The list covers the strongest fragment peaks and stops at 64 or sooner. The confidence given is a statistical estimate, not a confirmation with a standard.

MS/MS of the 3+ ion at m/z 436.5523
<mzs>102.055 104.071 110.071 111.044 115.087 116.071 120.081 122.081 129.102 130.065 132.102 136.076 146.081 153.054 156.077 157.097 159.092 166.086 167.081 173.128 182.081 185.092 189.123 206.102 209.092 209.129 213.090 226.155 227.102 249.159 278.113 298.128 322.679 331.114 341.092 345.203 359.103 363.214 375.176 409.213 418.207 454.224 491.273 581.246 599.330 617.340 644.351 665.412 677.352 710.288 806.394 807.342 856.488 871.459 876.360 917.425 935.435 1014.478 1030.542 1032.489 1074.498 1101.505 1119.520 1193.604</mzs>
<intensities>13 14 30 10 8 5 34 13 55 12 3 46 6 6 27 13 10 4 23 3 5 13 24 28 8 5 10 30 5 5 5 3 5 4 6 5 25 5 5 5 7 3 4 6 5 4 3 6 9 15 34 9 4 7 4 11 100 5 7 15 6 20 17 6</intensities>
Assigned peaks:
ion	m/z
imm E	102.06
imm H	110.07
imm W	159.09
y(2)	189.12
b(2)-NH3	209.13
b(2)	226.16
b(3)-H2O	345.20
b(3)	363.21
b(5)	491.27
b(6)	677.35
b(7)	806.39
b(8)-H2O	917.43
b(8)	935.44
b(9)-H2O	1014.48
b(9)	1032.49
b(10)-H2O	1101.51
b(10)	1119.52
Hits:
- KPHGAWEEPSLG, confident, 99%
Mods: none
Molecular formula: C59H86N16O18
Intensity explained: 40%
Backbone bonds with an ion: 8 of 11
From protein: B-cell receptor CD22 (CD22, P20273)
Taxon: Homo sapiens

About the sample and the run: Species listed for the study: Homo sapiens and Human immunodeficiency virus 1. Sample details: strain: CD4.221-C*12:02; material: B lymphoblastoid cells; treatment: HIV-1 NL4-3 PolV472A infection; genotype: virus Pol V472A mutant; time: 3 days post infection; extract: HLA class I peptides (W6/32 immunoprecipitation); fraction: even fraction pool. The experiment did not involve protease digestion of the sample. The data come from Q Exactive HF.